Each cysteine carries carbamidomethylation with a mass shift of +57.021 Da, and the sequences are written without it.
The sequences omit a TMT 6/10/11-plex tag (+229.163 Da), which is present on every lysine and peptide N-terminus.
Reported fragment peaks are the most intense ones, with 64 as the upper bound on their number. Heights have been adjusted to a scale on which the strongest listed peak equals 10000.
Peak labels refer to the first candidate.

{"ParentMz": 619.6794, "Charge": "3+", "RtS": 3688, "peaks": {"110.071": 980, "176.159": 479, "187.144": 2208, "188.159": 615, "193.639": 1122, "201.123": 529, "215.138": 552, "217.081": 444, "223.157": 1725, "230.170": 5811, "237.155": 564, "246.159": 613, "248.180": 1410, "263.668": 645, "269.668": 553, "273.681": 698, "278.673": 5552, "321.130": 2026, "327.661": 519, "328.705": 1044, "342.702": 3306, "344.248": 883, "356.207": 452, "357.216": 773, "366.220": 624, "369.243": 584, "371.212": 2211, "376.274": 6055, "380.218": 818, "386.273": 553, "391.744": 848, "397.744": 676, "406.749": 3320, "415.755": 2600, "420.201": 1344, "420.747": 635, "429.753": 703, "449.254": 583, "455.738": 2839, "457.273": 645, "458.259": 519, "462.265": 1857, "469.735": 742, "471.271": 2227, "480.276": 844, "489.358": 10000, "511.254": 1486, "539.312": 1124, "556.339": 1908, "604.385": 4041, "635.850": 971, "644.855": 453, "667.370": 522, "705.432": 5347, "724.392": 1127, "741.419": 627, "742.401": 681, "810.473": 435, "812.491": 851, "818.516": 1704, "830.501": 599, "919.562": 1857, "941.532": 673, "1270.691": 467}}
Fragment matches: y1 376.274 | y2 489.358 | y3 604.385 | y4 705.432 | y5 818.516 | y6 919.562 | b1 386.273 | b1++ 193.639 | b2++ 237.155 | b3++ 327.661 | b5++ 420.201 | b6++ 469.735 | b3-H3PO4 556.339 | b3-H3PO4++ 278.673 | b4-H3PO4++ 342.702 | b5-H3PO4 741.419 | b5-H3PO4++ 371.212 | b6-H3PO4++ 420.747 | b7-H3PO4 941.532 | b7-H3PO4++ 471.271 | b7-H2O++ 511.254 | b10-H3PO4 1270.691 | b10-H3PO4++ 635.850 | int TL-CO 187.144 | int VT 201.123 | int TL 215.138 | int TD 217.081 | tag ion 230.170
Likeliest peptide: RST[Phospho]QGVTLTDLK
Confidence: 0.90
Competing matches: RS[Phospho]TQGVTLTDLK (0.05)
Calculated mass: 1856.0174 Da; Intensity explained: 64%; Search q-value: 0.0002; From protein: Protein phosphatase 1 regulatory subunit 12C (PPP1R12C, Q9BZL4); Protein positions: 558-569; Precursor neutral mass: 1856.016 Da; Order taken from the database: Q4-G5

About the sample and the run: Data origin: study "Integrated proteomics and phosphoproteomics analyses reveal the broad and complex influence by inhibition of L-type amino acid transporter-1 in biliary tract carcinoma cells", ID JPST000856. Sample from Homo sapiens. Sample details: strain: KKU-213; material: biliary tract cancer cells; extract: IMAC phosphopeptide enrichment. Proteolytic enzyme: trypsin. The spectra were recorded on Q Exactive.